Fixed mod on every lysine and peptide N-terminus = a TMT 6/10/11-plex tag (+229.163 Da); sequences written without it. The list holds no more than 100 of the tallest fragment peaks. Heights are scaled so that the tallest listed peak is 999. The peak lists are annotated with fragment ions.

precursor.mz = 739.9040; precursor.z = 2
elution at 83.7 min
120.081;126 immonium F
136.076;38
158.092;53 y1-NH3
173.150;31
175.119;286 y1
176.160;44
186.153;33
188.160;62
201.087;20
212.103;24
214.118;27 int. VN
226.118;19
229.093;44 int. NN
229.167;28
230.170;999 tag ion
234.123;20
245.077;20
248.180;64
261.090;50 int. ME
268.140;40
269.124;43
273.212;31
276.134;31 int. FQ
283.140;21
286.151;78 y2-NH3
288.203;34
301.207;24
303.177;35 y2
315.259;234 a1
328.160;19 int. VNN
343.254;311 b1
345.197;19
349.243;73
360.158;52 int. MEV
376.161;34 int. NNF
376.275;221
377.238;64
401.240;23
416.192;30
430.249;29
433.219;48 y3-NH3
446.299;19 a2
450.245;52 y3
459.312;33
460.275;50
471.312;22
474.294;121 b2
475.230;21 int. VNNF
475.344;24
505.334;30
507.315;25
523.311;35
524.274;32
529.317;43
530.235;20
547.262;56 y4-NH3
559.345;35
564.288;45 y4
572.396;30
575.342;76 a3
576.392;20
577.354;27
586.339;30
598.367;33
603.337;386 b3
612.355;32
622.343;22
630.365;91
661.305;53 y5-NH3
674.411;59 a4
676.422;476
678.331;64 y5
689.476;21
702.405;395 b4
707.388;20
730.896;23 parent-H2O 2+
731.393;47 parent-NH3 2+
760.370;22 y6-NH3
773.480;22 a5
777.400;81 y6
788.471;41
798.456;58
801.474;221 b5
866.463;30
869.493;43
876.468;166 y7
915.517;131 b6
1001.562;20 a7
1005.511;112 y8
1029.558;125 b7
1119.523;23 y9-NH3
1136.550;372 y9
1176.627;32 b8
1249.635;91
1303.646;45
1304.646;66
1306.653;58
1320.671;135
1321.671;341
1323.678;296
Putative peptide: IMEVVNNFQR (0.99)
Molecular formula: C62[13C]4H108N17[15N]O18S; Theoretical neutral mass: 1477.7914 Da; Precursor mass error: +1.4 ppm; Observed mass: 1477.793 Da; Order taken from the database: none

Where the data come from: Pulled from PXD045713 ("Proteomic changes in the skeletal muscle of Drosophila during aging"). In terms of species, the sample is from Drosophila melanogaster. The protein sample was treated with trypsin for digestion. Instrument and fragmentation method: Orbitrap Fusion, HCD.